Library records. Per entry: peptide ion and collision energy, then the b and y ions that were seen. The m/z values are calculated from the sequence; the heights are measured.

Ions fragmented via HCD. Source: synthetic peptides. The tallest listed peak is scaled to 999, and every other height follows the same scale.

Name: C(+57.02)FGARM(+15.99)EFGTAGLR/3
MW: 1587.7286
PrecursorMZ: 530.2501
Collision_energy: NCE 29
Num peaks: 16
175.119 60 y1
308.106 90 b2
345.224 90 y3
365.128 50 b3
370.154 20 b6++
416.262 140 y4
434.676 60 b7++
508.210 20 b8++
517.309 100 y5
574.331 350 y6
577.293 30 y10++
612.811 60 y11++
641.322 999 y12++
714.856 230 y13++
721.399 80 y7
868.344 40 b7

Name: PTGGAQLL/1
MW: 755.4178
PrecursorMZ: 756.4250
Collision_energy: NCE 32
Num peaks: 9
132.102 110 y1
199.108 200 b2
245.186 50 y2
256.129 140 b3
313.151 370 b4
373.245 90 y3
384.188 699 b5
512.246 999 b6
625.330 599 b7

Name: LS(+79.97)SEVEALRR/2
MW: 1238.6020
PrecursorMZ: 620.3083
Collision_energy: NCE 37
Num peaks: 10
175.119 999 y1
322.696 50 y5++
331.220 30 y2
372.230 450 y6++
436.751 60 y7++
444.304 40 y3
480.267 220 y8++
644.384 180 y5
743.452 80 y6
959.527 50 y8

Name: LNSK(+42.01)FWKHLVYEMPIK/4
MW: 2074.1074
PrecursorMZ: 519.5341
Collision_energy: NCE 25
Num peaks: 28
147.113 50 y1
179.128 20 y3++
228.134 60 b2
260.197 10 y2
357.250 90 y3
390.702 30 y6++
399.557 20 b9+++
432.580 50 b10+++
485.272 20 b4
486.935 50 b11+++
488.290 60 y4
529.949 20 b12+++
542.290 80 b8++
565.307 20 y9++
587.657 20 y13+++
598.832 110 b9++
616.667 500 y14+++
617.333 170 y5
648.367 50 b10++
654.682 999 y15+++
729.898 30 b11++
780.396 250 y6
794.420 100 b12++
795.929 40 y12++
859.940 30 b13++
879.464 50 y7
880.981 20 y13++
992.549 20 y8

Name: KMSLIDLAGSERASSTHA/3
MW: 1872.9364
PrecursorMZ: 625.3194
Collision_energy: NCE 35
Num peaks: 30
227.114 999 y2
260.143 322 b2
328.162 129 y3
347.175 97 b3
365.186 32 y7++
415.194 64 y4
460.259 129 b4
501.734 97 y10++
502.226 97 y5
537.252 161 y11++
573.263 32 y6
573.343 64 b5
593.794 322 y12++
651.308 354 y13++
688.370 129 b6
707.850 354 y14++
729.364 64 y7
730.382 64 b14++
764.392 129 y15++
773.898 64 b15++
801.454 64 b7
807.908 516 y16++
824.422 161 b16++
858.406 64 y8
873.428 258 y17++
945.438 64 y9
1002.460 354 y10
1073.497 322 y11
1186.581 97 y12
1301.608 97 y13

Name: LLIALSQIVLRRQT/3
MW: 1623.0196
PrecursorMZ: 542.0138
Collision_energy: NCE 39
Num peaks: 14
120.066 20 y1
227.175 390 b2
340.259 30 b3
404.225 40 y3
411.297 20 b4
443.285 10 y7++
507.314 30 y8++
550.830 160 y9++
607.372 280 y10++
642.891 799 y11++
673.410 10 y5
699.433 999 y12++
755.975 160 y13++
772.479 10 y6

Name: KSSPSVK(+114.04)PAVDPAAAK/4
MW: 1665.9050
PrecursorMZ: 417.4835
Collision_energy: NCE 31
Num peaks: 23
147.113 280 y1
216.134 30 b2
218.150 230 y2
229.142 609 y5++
286.656 50 y6++
289.187 290 y3
303.166 130 b3
360.224 350 y4
400.219 80 b4
414.732 50 b7++
420.235 90 y9++
457.277 999 y5
487.251 200 b5
498.777 190 b9++
541.304 80 y10++
548.311 40 b10++
572.304 230 y6
586.320 260 b6
605.825 60 b11++
671.372 90 y7
742.409 60 y8
828.457 140 b7
839.462 120 y9